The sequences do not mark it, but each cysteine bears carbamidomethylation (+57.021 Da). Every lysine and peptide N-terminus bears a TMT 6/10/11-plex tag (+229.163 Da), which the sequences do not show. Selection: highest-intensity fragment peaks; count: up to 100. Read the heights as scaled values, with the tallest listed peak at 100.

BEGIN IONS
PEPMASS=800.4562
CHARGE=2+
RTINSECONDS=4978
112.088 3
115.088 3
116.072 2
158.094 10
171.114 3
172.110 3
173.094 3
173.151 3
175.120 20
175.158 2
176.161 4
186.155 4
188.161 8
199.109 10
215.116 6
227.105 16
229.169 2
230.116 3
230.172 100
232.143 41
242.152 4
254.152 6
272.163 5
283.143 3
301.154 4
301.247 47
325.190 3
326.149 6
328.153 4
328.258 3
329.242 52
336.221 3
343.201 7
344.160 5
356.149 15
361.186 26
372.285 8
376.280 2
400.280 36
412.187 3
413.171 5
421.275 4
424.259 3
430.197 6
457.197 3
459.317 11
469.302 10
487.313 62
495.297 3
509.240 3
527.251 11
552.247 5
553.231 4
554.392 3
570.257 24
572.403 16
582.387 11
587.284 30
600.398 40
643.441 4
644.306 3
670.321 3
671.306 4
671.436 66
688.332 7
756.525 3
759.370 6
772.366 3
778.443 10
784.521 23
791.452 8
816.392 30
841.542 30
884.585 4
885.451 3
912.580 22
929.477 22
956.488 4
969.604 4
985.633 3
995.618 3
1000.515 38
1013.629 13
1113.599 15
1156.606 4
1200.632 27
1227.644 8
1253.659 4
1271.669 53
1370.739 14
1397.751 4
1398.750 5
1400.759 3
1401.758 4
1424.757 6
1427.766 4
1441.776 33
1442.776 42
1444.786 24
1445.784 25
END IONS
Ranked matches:
1. VASIALGATPEEGR 99%
Monoisotopic mass: 1598.8831 Da
Precursor error: +9.2 ppm
Matched intensity: 77%
Bonds covered: 12 of 13
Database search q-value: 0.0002
Species: Desulfitobacterium hafniense
Measured neutral mass: 1598.898 Da
Order not fixed by the main ion series: P10-E11
Fragment assignments: 230.172: tag ion | 671.436: b5 | 487.313: b3 | 1271.669: y13 | 329.242: b1 | 301.247: a1 | 232.143: y2 | 600.398: b4 | 1000.515: y10 | 400.280: b2 | 841.542: b7 | 816.392: y8 | 587.284: y5 | 1200.632: y12 | 361.186: y3 | 570.257: y5-NH3 | 784.521: b6 | 912.580: b8 | 929.477: y9 | 175.120: y1 | 227.105: PE internal | 572.403: a4 | 356.149: PEE internal | 1113.599: y11 | 1013.629: b9 | 459.317: a3 | 582.387: b4-H2O | 158.094: y1-NH3 | 469.302: b3-H2O | 199.109: TP internal | 791.452: prec-H2O²⁺ | 372.285: a2 | 688.332: y6 | 343.201: ASIA internal | 759.370: y7 | 215.116: y2-NH3 | 254.152: ASI-H2O internal | 413.171: PEEG internal | 272.163: ASI internal | 344.160: y3-NH3 | 671.306: y6-NH3 | 328.153: TPE internal | 242.152: ALG internal | 1253.659: y13-H2O | 884.585: a8 | 643.441: a5 | 756.525: a6 | 995.618: b9-H2O | 985.633: a9 | 171.114: LG internal | 173.094: AT internal | 112.088: imm. R-NH3 | 230.116: GAT internal | 670.321: y6-H2O | 457.197: TPEE internal

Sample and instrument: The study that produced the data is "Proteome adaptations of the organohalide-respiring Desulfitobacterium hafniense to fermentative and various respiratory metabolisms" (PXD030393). Sample organism: Desulfitobacterium hafniense DCB-2. The sample: strain: DCB-2; material: cells; extract: OFF-Gel peptide fraction; fraction: 02. The proteins were cleaved with trypsin. Setup: Orbitrap Fusion Lumos, HCD.